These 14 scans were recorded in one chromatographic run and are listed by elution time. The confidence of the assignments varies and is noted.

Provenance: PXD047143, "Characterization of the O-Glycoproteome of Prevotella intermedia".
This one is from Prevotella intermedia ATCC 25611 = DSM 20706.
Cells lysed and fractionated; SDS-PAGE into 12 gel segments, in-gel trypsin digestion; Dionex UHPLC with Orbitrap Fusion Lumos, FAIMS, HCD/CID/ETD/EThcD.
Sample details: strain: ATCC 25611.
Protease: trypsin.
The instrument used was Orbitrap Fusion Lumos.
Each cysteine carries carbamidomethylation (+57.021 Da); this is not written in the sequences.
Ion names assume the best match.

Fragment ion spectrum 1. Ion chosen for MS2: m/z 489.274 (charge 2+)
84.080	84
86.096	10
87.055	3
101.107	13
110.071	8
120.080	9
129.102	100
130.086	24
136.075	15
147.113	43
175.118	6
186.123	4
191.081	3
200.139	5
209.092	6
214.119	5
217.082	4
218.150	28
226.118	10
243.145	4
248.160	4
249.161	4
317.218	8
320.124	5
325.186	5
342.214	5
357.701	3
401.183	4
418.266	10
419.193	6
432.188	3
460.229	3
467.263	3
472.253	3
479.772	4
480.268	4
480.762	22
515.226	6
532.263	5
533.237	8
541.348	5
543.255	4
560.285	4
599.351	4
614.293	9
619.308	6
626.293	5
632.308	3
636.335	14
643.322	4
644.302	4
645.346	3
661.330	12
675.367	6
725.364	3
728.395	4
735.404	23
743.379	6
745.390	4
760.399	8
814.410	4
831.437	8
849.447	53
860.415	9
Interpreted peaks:
* 147.113 = y1 +K
* 218.150 = y2 +A
* 317.218 = y3 +V
* 418.266 = y4 +T
* 636.335 = y5 +W(diox)
* 735.404 = y6 +V
* 849.447 = y7 +N
* 243.145 = b2 +KN
* 342.214 = b3 +V
* 560.285 = b4 +W(diox)
* 661.330 = b5 +T
* 760.399 = b6 +V
* 831.437 = b7 +A
* 129.102 = y1-H2O
* 130.086 = y1-NH3
* 200.139 = y2-H2O
* 619.308 = y5-NH3
* 226.118 = b2-NH3
* 325.186 = b3-NH3
* 543.255 = b4-NH3
* 643.322 = b5-H2O
* 644.302 = b5-NH3
* 743.379 = b6-NH3
* 814.410 = b7-NH3
* 101.107 = a1
* 480.268 = p-H2O++
* 480.762 = p-NH3++
* 186.123 = internal-NV-CO
* 214.119 = internal-NV
* 320.124 = internal-W(diox)T
* 401.183 = internal-VW(diox)T-H2O
* 419.193 = internal-VW(diox)T
* 432.188 = internal-NVW(diox)
* 533.237 = internal-NVW(diox)T
* 84.080 = imm K-NH3
* 87.055 = imm N
Match: KNVW(diox)TVAK
Estimated confidence: 0.90
Explained intensity: 79%
Protein: Large ribosomal subunit protein bL20 (prlT, A0A0H5B4H1)
Protein's organism: Prevotella intermedia

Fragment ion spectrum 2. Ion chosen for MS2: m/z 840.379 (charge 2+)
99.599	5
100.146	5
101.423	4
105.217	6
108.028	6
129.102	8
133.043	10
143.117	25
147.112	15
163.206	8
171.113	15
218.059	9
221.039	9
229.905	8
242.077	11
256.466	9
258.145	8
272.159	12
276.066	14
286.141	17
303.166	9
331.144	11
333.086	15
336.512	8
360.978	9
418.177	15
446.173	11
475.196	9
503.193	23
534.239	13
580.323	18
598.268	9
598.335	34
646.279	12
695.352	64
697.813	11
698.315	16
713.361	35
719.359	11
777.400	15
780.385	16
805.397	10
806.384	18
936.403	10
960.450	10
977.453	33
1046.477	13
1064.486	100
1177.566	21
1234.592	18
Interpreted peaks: none
Match: unknown

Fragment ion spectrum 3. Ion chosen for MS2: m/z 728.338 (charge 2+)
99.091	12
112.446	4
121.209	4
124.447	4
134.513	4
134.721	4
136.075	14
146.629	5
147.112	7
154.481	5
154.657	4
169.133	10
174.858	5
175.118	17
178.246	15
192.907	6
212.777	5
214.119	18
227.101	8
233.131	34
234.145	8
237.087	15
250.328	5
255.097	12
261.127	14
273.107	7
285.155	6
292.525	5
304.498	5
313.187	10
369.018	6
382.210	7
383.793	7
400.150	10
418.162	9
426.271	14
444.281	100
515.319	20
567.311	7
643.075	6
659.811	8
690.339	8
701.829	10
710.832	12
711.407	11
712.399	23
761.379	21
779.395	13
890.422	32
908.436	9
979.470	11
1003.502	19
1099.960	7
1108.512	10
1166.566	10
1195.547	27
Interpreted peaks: none
Match: none found

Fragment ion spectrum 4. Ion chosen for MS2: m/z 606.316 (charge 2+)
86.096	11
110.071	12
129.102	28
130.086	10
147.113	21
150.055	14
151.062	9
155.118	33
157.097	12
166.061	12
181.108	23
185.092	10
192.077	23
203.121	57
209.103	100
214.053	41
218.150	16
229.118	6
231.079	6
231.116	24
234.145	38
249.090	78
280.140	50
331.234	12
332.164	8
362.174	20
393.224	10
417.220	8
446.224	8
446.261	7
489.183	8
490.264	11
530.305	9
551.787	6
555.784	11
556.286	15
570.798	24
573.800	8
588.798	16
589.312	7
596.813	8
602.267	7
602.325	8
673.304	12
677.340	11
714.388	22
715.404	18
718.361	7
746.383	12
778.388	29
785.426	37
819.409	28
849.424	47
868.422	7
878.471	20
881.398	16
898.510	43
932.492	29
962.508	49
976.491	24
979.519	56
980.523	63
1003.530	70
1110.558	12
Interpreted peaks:
* 147.113 = y1 +K
* 218.150 = y2 +A
* 331.234 = y3 +I
* 446.261 = y4 +D
* 718.361 = y6 +EE(me)
* 819.409 = y7 +T
* 932.492 = y8 +I
* 1003.530 = y9 +A
* 570.798 = y10++ +H
* 209.103 = b2 +AH
* 280.140 = b3 +A
* 393.224 = b4 +I
* 881.398 = b8
* 129.102 = y1-H2O
* 130.086 = y1-NH3
* 181.108 = a2
* 489.183 = internal-TEE(me)D
* 86.096 = imm L/I
* 110.071 = imm H
Match: AHAITEE(me)DIAK
Estimated confidence: 0.70
Also possible: AHAITE(me)EDIAK, 0.15

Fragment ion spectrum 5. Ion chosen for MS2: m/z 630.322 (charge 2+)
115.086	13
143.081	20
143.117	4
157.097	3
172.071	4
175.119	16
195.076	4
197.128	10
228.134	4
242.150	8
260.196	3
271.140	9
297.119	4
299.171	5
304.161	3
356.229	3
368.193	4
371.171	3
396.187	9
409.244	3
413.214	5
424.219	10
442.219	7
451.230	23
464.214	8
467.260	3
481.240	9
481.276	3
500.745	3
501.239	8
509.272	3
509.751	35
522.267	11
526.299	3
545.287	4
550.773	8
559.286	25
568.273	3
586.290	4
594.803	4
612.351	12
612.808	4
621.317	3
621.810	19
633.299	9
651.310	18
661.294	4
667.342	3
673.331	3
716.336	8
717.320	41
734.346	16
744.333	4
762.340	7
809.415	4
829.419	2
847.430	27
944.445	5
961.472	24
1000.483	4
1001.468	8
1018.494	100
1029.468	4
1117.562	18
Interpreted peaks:
* 175.119 = y1 +R
* 304.161 = y2 +E
* 734.346 = y6
* 847.430 = y7 +I
* 424.219 = y7++
* 961.472 = y8 +N
* 481.240 = y8++
* 1018.494 = y9 +G
* 509.751 = y9++
* 1117.562 = y10 +V
* 559.286 = y10++
* 594.803 = y11++ +A
* 143.081 = b2 +AA
* 242.150 = b3 +V
* 299.171 = b4 +G
* 413.214 = b5 +N
* 526.299 = b6 +I
* 716.336 = y6-H2O
* 717.320 = y6-NH3
* 829.419 = y7-H2O
* 944.445 = y8-NH3
* 1000.483 = y9-H2O
* 1001.468 = y9-NH3
* 500.745 = y9-H2O++
* 501.239 = y9-NH3++
* 550.773 = y10-NH3++
* 396.187 = b5-NH3
* 509.272 = b6-NH3
* 115.086 = a2
* 621.317 = p-H2O++
* 621.810 = p-NH3++
* 157.097 = internal-VG
* 172.071 = internal-GN
* 228.134 = internal-NI
* 271.140 = internal-VGN
Match: AAVGNIMEAVER
Estimated confidence: 0.75

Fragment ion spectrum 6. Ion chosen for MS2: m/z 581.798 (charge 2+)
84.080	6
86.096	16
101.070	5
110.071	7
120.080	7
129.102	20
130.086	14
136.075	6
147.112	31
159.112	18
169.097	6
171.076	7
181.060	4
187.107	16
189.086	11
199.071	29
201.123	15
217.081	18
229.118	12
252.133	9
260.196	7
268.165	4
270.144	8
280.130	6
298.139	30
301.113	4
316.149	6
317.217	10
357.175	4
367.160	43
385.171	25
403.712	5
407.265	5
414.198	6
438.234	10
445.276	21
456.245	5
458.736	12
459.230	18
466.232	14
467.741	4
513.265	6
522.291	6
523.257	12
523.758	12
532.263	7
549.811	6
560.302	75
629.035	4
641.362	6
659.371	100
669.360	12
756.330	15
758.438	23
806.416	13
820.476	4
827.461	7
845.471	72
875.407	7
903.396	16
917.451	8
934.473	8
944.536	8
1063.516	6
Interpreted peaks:
* 147.112 = y1 +K
* 260.196 = y2 +I
* 407.265 = y3 +F
* 522.291 = y4 +D
* 669.360 = y5 +F
* 806.416 = y6 +H
* 403.712 = y6++
* 934.473 = y7 +Q
* 467.741 = y7++
* 1063.516 = y8 +E
* 532.263 = y8++
* 229.118 = b2 +VE
* 357.175 = b3 +Q
* 756.330 = b6 +HFD
* 903.396 = b7 +F
* 129.102 = y1-H2O
* 130.086 = y1-NH3
* 917.451 = y7-NH3
* 458.736 = y7-H2O++
* 459.230 = y7-NH3++
* 523.257 = y8-H2O++
* 201.123 = a2
* 875.407 = a7
* 84.080 = imm K-NH3
* 86.096 = imm L/I
* 101.070 = imm Q
* 110.071 = imm H
* 120.080 = imm F
* 523.758 = y8-H2O++ isotope
Match: VEQHFDFIK
Estimated confidence: 0.99
Explained intensity: 33%
Cleavage: one end was not made by the enzyme

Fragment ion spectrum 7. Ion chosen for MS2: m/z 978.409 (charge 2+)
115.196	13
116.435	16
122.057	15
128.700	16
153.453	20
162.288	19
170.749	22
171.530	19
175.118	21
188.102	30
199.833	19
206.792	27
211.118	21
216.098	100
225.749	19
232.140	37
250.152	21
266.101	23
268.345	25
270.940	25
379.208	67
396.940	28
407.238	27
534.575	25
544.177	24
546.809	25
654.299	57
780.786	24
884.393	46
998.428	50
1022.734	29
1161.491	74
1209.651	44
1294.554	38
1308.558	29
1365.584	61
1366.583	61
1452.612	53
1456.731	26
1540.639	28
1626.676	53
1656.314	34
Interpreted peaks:
* 175.118 = y1 +R
* 232.140 = y2 +G
* 379.208 = y3 +F
* 654.299 = y5 +GW(diox)
* 884.393 = y7 +TE
* 998.428 = y8 +N
* 1161.491 = y9 +Y
* 1308.558 = y10 +F
* 1365.584 = y11 +G
* 1452.612 = y12 +S
* 1626.676 = y14 +SS
* 216.098 = b2 +NT
* 188.102 = a2
* 1366.583 = y11 isotope
Match: NTNSSSGFYNTEGW(diox)FGR
Estimated confidence: 0.90
Explained intensity: 52%
Protein: SusC/RagA family protein (CUB97_06180, A0A2M8M9J5)
Protein's organism: Prevotella intermedia

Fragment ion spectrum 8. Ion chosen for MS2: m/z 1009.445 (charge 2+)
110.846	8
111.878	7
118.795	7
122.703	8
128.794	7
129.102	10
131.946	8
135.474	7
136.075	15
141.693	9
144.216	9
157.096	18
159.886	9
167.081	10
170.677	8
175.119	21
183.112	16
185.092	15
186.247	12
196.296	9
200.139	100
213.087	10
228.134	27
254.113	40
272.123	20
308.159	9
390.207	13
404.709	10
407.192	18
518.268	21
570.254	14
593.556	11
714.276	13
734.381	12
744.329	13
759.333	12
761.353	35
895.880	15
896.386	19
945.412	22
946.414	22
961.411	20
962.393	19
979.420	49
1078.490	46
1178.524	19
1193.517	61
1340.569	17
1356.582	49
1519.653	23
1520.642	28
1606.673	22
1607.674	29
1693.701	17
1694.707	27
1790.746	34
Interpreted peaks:
* 175.119 = y1 +R
* 390.207 = y3 +NT
* 518.268 = y4 +Q
* 761.353 = y6 +NE
* 979.420 = y7 +W(diox)
* 1078.490 = y8 +V
* 1193.517 = y9 +D
* 1356.582 = y10 +Y
* 1519.653 = y11 +Y
* 1606.673 = y12 +S
* 1693.701 = y13 +S
* 1790.746 = y14 +P
* 895.880 = y14++
* 228.134 = b2 +NL
* 744.329 = y6-NH3
* 961.411 = y7-H2O
* 962.393 = y7-NH3
* 308.159 = b3-NH3
* 200.139 = a2
* 157.096 = internal-PS-CO
* 167.081 = internal-PS-H2O
* 185.092 = internal-PS
* 254.113 = internal-PSS-H2O
* 272.123 = internal-PSS
* 136.075 = imm Y
* 896.386 = y14++ isotope
* 1607.674 = y12 isotope
* 1694.707 = y13 isotope
Match: NLPSSYYDVW(diox)NEQNTR
Estimated confidence: 0.90
Explained intensity: 70%

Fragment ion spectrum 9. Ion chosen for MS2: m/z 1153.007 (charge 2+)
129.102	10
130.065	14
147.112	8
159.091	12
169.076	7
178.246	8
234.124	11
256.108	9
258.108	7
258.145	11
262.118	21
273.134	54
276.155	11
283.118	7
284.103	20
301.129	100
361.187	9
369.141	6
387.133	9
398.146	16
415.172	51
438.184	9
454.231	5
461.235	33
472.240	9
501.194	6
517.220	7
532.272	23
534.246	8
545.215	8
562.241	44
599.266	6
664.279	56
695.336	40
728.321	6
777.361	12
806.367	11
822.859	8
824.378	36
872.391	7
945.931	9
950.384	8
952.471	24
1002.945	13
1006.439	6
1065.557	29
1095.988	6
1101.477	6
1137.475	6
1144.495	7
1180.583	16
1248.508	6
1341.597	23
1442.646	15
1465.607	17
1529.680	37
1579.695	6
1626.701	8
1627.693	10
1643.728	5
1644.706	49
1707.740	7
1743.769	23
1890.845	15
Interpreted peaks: none
Match: unassigned

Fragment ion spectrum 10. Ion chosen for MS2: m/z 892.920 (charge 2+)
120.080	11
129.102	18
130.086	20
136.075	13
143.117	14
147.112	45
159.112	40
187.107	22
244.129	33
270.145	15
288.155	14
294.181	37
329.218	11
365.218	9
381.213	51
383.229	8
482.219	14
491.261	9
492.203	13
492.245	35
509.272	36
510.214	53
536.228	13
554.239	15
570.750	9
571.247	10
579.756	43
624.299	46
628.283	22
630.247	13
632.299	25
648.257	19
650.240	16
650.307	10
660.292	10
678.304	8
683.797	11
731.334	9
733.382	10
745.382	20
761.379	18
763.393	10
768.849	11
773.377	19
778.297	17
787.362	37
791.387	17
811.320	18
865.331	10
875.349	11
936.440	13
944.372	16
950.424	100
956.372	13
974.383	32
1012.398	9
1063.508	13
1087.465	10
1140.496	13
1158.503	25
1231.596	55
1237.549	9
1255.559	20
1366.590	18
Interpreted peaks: none
Match: no peptide assigned

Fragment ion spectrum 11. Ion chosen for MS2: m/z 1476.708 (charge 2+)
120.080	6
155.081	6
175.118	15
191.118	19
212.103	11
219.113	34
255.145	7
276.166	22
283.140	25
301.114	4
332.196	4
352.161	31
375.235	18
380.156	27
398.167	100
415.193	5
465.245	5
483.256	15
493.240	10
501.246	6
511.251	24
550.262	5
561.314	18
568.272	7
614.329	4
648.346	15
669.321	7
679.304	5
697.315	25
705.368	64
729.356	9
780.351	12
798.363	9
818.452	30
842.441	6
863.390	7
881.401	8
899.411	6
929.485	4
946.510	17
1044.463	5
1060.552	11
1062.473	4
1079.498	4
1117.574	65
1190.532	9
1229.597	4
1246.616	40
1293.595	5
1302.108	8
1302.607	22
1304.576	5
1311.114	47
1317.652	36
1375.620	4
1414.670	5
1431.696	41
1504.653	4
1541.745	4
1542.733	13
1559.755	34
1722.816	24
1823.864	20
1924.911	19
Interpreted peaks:
* 175.118 = y1 +R
* 219.113 = b2 +AF
* 332.196 = b3 +I
* 614.329 = b7
* 729.356 = b8 +D
* 842.441 = b9 +I
* 1541.745 = y14-NH3
* 1302.108 = y25-NH3++
* 1431.696 = y27-H2O++
* 191.118 = a2
* 120.080 = imm F
* 1302.607 = y25-NH3++ isotope
Match: AFIPGGADIGETTYQNVEGN(deam)QLGSWVAR with an M+1 precursor
Estimated confidence: 0.20
Also possible: AFIPGGADIGETTYQN(deam)VEGNQLGSWVAR with an M+1 precursor, 0.20; AFIPGGADIGETTYQNVEGNQ(deam)LGSWVAR with an M+1 precursor, 0.05

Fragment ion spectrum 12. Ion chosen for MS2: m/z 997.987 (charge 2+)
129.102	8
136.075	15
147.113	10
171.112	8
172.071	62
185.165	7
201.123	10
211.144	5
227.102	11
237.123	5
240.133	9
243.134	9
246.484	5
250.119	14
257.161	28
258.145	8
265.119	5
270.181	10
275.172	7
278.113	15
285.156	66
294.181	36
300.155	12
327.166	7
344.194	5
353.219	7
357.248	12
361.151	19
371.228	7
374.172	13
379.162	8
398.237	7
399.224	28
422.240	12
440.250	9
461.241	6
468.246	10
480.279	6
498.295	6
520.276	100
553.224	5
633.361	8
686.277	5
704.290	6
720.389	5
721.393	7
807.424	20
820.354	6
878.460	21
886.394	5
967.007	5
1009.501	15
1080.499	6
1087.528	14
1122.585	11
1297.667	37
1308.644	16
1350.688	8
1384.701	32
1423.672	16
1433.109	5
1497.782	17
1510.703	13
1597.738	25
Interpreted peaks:
* 147.113 = y1 +K
* 294.181 = y2 +F
* 520.276 = y4 +PE
* 633.361 = y5 +L
* 720.389 = y6 +S
* 807.424 = y7 +S
* 878.460 = y8 +A
* 1009.501 = y9 +M
* 1122.585 = y10 +L
* 1308.644 = y12 +GE
* 1423.672 = y13 +N(deam)
* 1510.703 = y14 +S
* 1597.738 = y15 +S
* 172.071 = b2 +GN
* 285.156 = b3 +I
* 398.237 = b4 +L
* 129.102 = y1-H2O
* 468.246 = b5-NH3
* 257.161 = a3
* 201.123 = internal-LS
* 211.144 = internal-LP
* 227.102 = internal-PE
* 243.134 = internal-EL
* 300.155 = internal-GEL
* 374.172 = internal-ELM
Match: GNILSSN(deam)GELMASSLPEFK
Estimated confidence: 0.99
Explained intensity: 57%

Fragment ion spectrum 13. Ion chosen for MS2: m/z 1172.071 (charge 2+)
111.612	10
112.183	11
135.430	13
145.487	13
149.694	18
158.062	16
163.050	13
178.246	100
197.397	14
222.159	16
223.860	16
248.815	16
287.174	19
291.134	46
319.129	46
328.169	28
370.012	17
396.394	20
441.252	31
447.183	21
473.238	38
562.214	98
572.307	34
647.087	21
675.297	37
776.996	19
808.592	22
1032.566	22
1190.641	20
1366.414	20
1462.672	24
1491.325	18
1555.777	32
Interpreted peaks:
* 1032.566 = y10
* 1190.641 = y12 +GT
* 1555.777 = y15 +SDY
* 319.129 = b2 +(+26)-EY
* 447.183 = b3 +Q
* 562.214 = b4 +D
* 675.297 = b5 +I
* 291.134 = a2
Match: (+26)-EYQDILSDYGTPAEVSAALFK
Estimated confidence: 0.40

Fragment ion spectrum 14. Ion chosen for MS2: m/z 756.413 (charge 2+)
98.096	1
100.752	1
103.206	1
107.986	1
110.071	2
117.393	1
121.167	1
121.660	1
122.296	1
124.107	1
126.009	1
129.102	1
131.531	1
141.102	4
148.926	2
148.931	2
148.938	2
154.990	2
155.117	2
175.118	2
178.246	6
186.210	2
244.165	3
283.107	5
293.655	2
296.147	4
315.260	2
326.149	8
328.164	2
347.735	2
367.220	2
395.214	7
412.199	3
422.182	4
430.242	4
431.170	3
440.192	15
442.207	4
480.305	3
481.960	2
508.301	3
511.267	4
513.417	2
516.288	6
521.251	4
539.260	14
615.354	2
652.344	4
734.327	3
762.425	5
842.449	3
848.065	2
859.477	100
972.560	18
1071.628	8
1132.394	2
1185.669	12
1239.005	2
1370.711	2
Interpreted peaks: none
Match: unassigned